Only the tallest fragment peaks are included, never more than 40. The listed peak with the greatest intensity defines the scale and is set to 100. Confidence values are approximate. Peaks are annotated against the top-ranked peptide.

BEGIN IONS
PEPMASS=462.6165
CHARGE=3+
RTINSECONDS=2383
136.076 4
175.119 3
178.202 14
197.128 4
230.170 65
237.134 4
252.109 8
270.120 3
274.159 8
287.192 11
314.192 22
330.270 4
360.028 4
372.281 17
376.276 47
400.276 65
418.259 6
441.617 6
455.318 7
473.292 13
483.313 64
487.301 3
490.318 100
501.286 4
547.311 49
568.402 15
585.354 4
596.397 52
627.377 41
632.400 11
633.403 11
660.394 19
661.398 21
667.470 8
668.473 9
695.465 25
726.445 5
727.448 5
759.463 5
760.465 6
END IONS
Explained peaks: {"376.276": "y1", "490.318": "y2", "627.377": "y3", "314.192": "y3++", "726.445": "y4", "287.192": "b1", "400.276": "b2", "547.311": "b3", "660.394": "b4", "759.463": "b5", "473.292": "y2-NH3", "483.313": "b3-CH4SO", "596.397": "b4-CH4SO", "695.465": "b5-CH4SO", "372.281": "a2", "632.400": "a4", "237.134": "internal VH", "252.109": "internal HN", "230.170": "whole tag"}
Proposed peptide: [+229.1629]-GLM[+15.9949]LVHNK[+229.1629] (prob. 99%)
Modified residues: a TMT 6/10/11-plex tag on the N-terminus, oxidation on M3 and a TMT 6/10/11-plex tag on K8; Theoretical neutral mass: 1384.8266 Da; Bonds covered: 7 of 7; Source protein: Glucosamine-6-phosphate deaminase 1 (Gnpda1, O88958); Protein's organism: Mus musculus; Stretches of unproven order: none

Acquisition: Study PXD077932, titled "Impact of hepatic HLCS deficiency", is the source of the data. Organism: Mus musculus. Protease used: trypsin. Run on Orbitrap Fusion Lumos, fragmented with HCD.